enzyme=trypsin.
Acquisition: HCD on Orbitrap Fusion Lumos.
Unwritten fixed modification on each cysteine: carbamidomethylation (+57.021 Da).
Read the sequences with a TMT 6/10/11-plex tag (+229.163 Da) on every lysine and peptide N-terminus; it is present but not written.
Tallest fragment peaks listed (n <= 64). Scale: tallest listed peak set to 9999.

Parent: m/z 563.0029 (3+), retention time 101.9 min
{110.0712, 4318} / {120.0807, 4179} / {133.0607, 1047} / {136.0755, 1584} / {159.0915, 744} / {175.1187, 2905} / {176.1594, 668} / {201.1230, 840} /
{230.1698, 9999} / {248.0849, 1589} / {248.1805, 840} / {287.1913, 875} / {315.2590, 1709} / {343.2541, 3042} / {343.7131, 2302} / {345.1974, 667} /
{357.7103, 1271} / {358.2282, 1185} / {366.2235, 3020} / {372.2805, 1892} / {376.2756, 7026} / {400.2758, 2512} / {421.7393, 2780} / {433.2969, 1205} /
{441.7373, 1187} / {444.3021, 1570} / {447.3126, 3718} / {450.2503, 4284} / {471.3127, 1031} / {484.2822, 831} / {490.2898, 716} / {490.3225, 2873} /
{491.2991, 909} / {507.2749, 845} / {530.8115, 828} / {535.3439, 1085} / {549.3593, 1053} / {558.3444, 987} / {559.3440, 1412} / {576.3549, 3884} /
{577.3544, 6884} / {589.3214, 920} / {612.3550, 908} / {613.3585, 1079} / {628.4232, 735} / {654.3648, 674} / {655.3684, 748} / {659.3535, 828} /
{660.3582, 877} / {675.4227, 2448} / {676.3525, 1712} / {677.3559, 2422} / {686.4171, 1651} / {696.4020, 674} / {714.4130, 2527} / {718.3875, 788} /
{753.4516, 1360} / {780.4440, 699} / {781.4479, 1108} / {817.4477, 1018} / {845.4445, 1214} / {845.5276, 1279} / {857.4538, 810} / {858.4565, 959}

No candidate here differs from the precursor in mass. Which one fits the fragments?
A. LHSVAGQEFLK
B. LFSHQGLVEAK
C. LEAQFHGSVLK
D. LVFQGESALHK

The answer is B, LFSHQGLVEAK. Matching b and y ions: 2 for A, 12 for B, 2 for C and 2 for D.

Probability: 0.99
Matched peaks: {"376.2756": "y1", "447.3126": "y2", "576.3549": "y3", "675.4227": "y4", "845.5276": "y6", "343.2541": "b1", "490.3225": "b2", "577.3544": "b3", "714.4130": "b4", "357.7103": "b4^2", "421.7393": "b5^2", "450.2503": "b6^2", "558.3444": "y3-18", "559.3440": "b3-18", "696.4020": "b4-18", "441.7373": "b6-17^2", "315.2590": "a1", "549.3593": "a3", "686.4171": "a4", "110.0712": "immonium H", "120.0807": "immonium F", "230.1698": "intact tag"}